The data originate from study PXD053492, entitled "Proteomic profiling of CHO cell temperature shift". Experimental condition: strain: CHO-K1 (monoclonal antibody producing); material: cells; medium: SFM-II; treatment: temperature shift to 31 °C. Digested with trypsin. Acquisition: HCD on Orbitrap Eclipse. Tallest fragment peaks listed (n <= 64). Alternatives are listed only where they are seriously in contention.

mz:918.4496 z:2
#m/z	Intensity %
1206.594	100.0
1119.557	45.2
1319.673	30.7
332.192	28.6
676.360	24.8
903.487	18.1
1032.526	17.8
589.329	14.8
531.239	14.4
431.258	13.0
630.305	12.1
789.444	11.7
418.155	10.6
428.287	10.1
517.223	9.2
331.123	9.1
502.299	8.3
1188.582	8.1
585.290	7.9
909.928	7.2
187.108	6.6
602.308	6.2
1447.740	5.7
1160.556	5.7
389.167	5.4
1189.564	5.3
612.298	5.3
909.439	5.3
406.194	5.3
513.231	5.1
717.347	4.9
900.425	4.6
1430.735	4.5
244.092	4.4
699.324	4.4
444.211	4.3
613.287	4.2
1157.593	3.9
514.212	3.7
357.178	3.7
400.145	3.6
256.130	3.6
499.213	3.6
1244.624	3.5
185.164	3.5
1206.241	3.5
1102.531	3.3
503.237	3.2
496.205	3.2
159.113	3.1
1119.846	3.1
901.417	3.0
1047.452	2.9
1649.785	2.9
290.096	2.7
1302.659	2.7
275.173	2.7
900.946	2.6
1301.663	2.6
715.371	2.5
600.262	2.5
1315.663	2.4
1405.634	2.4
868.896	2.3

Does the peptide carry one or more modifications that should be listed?
No modifications to list.

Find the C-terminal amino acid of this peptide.
K (lysine).

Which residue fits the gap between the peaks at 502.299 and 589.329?
They sit 87.030 apart, and that matches serine (S) (residue mass 87.032).

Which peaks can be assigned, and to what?
1206.59 → y12+
1119.56 → y11+
1319.67 → y13+
332.19 → y3+
676.36 → y7+
903.49 → y9+
1032.53 → y10+
589.33 → y6+
431.26 → y4+
630.31 → b6+
789.44 → y8+
418.16 → int SSDQ
517.22 → b5+
331.12 → int SDQ
502.30 → y5+
1188.58 → y12-H2O+
909.93 → prec-NH3++
187.11 → b2+
602.31 → a6+
1447.74 → y14+
1160.56 → b11+
389.17 → b4+
1189.56 → y12-NH3+
612.30 → b6-H2O+
909.44 → prec-H2O++
717.35 → b7+
244.09 → int DQ
699.32 → b7-H2O+
444.21 → int SDQL
613.29 → b6-NH3+
357.18 → int DQL
256.13 → b3-H2O+
499.21 → b5-H2O+
1102.53 → y11-NH3+
159.11 → a2+
1047.45 → b10+
1649.79 → y16+
290.10 → int SSD
1302.66 → y13-NH3+
275.17 → y2+
1301.66 → y13-H2O+
715.37 → y14-H2O++
1405.63 → b14+

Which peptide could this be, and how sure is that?
VSSDQLSSENLSSAVGQK
Confidence: 99%